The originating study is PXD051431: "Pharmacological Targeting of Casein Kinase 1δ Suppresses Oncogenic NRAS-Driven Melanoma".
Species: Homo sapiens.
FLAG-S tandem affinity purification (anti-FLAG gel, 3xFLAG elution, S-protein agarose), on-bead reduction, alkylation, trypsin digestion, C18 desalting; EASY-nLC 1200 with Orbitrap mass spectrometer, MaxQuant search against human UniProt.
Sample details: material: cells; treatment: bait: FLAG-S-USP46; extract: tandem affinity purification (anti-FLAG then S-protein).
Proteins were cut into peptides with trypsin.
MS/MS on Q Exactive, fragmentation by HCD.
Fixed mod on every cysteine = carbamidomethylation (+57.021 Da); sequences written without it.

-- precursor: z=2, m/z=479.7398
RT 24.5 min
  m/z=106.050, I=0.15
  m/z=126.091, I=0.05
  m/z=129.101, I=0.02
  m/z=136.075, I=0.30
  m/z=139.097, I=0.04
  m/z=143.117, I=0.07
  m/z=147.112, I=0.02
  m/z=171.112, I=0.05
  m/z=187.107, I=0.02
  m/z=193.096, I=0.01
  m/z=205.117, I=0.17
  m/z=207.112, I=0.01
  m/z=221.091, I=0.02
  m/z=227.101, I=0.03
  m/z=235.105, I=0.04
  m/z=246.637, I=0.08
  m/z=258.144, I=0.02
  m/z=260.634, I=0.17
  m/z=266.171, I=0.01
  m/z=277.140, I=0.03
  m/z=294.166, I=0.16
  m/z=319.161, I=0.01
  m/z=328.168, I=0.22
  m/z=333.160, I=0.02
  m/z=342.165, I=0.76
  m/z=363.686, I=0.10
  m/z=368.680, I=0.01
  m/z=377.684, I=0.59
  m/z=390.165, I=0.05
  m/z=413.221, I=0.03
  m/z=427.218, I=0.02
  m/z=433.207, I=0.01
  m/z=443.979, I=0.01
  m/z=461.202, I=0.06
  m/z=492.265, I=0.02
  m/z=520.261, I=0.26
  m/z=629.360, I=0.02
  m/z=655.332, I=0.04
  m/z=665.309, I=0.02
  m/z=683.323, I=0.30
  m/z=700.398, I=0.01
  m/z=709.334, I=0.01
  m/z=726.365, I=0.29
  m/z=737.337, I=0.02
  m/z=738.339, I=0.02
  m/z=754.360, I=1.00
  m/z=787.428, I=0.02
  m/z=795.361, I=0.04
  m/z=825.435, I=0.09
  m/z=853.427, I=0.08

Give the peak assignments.
106.050 y1+ +S
205.117 y2+ +V
665.309 y6+
294.166 b2+ +RH
520.261 b4+ +PE
260.634 b4++
683.323 b5+ +Y
342.165 b5++
754.360 b6+ +A
377.684 b6++
853.427 b7+ +V
427.218 b7++
187.107 y2-H2O+
258.144 y3-H2O+
277.140 b2-NH3+
333.160 b5-H2O++
737.337 b6-NH3+
368.680 b6-H2O++
266.171 a2+
492.265 a4+
655.332 a5+
726.365 a6+
825.435 a7+
143.117 int. AV-CO
171.112 int. AV
207.112 int. YA-CO
227.101 int. PE
235.105 int. YA
390.165 int. PEY
461.202 int. PEYA
136.075 imm. Y

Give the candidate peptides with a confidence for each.
RHPEYAVS
Confidence: 0.98

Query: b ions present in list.
b2, b4, b5, b6 and b7.

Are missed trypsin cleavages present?
1, on the C-terminal side of R1.

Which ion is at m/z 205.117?
For m/z 205.117, the assignment is y2+: the last 2 residues (VS), charge 1+.

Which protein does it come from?
Albumin (ALB, P02769, Bos taurus), residues 360 to 367.